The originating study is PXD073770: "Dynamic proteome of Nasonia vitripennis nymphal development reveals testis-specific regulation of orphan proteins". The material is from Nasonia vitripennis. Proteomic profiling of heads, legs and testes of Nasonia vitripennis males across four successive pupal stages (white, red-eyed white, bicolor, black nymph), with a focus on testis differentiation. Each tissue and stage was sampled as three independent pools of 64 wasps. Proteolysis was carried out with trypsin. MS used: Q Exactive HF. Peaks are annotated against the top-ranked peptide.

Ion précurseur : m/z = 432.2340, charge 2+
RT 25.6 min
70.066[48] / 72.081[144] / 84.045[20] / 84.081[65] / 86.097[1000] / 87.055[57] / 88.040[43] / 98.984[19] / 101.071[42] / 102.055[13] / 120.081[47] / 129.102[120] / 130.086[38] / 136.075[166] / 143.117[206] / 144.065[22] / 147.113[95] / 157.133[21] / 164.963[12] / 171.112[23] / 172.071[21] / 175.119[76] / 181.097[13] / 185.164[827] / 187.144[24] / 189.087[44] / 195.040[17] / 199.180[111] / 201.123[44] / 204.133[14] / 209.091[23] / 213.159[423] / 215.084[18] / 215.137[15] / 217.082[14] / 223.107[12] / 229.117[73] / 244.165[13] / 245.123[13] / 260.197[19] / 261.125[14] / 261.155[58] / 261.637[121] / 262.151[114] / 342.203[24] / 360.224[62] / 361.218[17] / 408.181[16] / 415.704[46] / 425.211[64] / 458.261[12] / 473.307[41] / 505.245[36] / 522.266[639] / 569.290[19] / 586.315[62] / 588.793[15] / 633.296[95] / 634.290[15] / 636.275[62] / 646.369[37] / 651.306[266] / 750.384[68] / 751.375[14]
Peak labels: {"imm. P": 70.066, "imm. V": 72.081, "imm. E-H2O": 84.045, "imm. L/I": 86.097, "imm. E": 102.055, "imm. Y": 136.075, "y1": 175.119, "a2": 185.164, "VE-CO internal": 201.123, "b2": 213.159, "VE internal": 229.117, "y2-NH3": 245.123, "PY internal": 261.125, "y4^2+": 261.637, "y2": 262.151, "b3": 342.203, "y3": 425.211, "y4": 522.266, "y5-H2O": 633.296, "y5": 651.306, "y6": 750.384}
Best candidate: IVEPYSR
Assignment confidence: 98%
Modifications: none
Mass error: -1.6 ppm
Share of listed intensity explained: 72%
Cleavages seen: 6 of 6
Precursor neutral mass: 862.453 Da
Order taken from the database: none